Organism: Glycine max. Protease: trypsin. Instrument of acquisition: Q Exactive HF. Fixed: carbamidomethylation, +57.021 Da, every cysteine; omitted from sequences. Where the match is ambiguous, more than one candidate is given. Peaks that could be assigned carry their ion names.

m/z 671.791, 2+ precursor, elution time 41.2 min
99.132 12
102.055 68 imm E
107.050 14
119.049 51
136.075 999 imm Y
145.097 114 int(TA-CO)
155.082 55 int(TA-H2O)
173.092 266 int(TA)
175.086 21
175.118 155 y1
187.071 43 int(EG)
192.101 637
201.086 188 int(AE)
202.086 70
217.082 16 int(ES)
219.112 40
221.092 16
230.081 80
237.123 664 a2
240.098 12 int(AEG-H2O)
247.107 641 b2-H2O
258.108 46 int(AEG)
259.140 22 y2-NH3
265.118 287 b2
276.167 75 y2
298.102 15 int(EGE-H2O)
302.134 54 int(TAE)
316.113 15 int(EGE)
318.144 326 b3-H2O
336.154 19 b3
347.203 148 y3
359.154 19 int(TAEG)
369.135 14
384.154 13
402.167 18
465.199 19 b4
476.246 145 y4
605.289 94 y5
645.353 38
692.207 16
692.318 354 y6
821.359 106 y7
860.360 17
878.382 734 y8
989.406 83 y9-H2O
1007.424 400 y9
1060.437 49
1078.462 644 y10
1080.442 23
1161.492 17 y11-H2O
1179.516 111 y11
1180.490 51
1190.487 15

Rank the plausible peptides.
{"YTAEGESEEATR": "almost certain, 99%"}

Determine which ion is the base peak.
At m/z 136.075 the ion is imm Y, which denotes the immonium ion of tyrosine.